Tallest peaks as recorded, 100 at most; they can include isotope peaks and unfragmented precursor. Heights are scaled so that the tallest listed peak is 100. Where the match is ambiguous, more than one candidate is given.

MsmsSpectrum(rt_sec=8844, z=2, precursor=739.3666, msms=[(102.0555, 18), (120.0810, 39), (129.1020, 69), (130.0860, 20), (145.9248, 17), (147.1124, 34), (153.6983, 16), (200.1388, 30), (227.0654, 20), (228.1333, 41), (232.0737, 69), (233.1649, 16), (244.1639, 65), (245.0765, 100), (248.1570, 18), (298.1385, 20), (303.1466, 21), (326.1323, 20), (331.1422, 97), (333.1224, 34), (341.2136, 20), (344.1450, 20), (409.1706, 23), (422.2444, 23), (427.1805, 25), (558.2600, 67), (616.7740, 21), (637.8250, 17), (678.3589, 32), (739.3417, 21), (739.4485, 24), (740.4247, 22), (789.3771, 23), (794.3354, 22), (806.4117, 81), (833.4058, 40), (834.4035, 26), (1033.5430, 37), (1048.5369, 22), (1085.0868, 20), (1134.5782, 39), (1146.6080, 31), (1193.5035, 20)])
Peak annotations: 102.06 [a1], 120.08 [imm F], 129.10 [y1-H2O], 130.09 [y1-NH3], 147.11 [y1], 227.07 [b2-H2O], 245.08 [b2], 326.13 [b3-H2O], 344.15 [b3], 422.24 [y3], 427.18 [b4-H2O], 678.36 [y5], 789.38 [y6-NH3], 806.41 [y6], 1033.54 [y8], 1134.58 [y9]
Candidates:
* EDVTNLQQQFQK, probability 0.99
Modified residues: none
Molecular formula: C63H100N18O23
Precursor error: -1.5 ppm
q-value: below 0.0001
Protein match: Prefoldin subunit 6 (TRIADDRAFT_53348, B3RNZ6)
Position in protein: 113-124
Precursor neutral mass: 1476.719 Da

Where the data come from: Biological source: Trichoplax sp. H2. Experimental condition: material: whole animals. Proteolytic enzyme: trypsin. Data were collected with HCD fragmentation on Q Exactive.